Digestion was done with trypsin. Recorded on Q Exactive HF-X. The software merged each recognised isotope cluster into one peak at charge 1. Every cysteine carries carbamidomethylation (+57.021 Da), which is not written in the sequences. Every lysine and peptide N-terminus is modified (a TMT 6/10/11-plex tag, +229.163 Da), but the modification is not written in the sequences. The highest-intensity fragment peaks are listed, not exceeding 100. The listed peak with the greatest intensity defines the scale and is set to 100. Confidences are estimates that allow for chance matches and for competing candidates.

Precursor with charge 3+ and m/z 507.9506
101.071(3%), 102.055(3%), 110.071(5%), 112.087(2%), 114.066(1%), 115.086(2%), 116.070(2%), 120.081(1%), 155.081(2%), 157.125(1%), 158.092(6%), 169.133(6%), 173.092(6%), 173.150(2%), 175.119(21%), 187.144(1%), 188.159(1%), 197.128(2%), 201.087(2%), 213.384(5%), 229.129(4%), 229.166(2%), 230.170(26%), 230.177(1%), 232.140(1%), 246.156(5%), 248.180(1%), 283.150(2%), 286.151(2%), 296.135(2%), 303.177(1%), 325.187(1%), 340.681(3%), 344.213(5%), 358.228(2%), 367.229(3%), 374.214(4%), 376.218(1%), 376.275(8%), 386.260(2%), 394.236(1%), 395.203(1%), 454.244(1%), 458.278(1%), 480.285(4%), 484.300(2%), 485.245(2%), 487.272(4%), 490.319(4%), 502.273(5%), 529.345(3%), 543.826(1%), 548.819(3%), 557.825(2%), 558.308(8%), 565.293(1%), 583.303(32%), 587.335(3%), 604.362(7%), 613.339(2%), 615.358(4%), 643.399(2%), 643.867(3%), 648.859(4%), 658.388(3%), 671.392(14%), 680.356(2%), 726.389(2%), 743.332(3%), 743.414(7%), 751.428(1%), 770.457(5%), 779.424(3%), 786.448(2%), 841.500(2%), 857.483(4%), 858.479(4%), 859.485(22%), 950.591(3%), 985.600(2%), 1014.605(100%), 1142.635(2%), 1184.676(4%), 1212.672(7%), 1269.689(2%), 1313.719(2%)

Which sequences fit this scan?
1. HTDPVQLQAAGR | 99%

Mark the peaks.
101.071 Imm-Q | 110.071 Imm-H | 112.087 Imm-R-NH3 | 158.092 y1-NH3 | 175.119 y1 | 230.170 intact tag | 232.140 y2 | 283.150 b3-H2O++ | 286.151 y3-NH3 | 303.177 y3 | 325.187 int(PVQ) | 340.681 b4++ | 367.229 b1 | 374.214 y4 | 454.244 b6++ | 485.245 y5-NH3 | 502.273 y5 | 565.293 b3-H2O | 583.303 b3 | 615.358 y6 | 680.356 b4 | 726.389 y7-NH3 | 743.414 y7 | 751.428 a5 | 779.424 b5

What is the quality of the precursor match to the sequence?
From the calculated m/z, 507.9494, an error of +2.5 ppm follows.